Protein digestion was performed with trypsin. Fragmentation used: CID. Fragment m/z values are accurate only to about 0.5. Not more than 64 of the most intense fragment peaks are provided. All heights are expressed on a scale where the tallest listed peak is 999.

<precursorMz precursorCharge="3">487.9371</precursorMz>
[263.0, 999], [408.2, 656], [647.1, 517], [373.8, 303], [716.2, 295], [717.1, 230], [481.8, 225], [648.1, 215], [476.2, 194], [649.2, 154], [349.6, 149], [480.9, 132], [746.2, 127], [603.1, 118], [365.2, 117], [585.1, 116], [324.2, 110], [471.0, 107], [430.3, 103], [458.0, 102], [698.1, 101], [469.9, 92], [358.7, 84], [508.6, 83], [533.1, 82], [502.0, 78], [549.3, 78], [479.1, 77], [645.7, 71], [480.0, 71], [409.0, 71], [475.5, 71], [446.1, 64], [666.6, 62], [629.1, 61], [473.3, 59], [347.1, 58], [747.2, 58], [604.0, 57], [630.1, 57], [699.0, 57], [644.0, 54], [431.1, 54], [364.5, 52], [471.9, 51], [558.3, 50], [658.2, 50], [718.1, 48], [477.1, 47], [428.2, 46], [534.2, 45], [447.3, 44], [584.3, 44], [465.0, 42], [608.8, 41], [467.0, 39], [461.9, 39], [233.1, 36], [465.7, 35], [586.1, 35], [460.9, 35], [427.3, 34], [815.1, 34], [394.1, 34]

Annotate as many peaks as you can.
408.2 b8(2+) | 647.1 y6 | 373.8 y7(2+) | 716.2 b7 | 481.8 p-18(3+) | 648.1 y6 M+1 | 349.6 b7-18(2+) | 480.9 y9(2+) | 746.2 y7 | 603.1 b6 | 585.1 b6-18 | 324.2 y6(2+) | 430.3 y8(2+) | 698.1 b7-18 | 358.7 b7(2+) | 508.6 b10(2+) | 533.1 y5 | 502.0 b5 | 446.1 y4 | 747.2 y7 M+1 | 604.0 b6 M+1 | 699.0 b7-18 M+1 | 586.1 b6-18 M+1 | 815.1 b8

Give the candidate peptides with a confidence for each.
GPEFATIVNSVTVK
Match probability: 0.99

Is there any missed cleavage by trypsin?
No missed cleavages.

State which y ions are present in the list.
y4, y5, y6, y7, y8 and y9.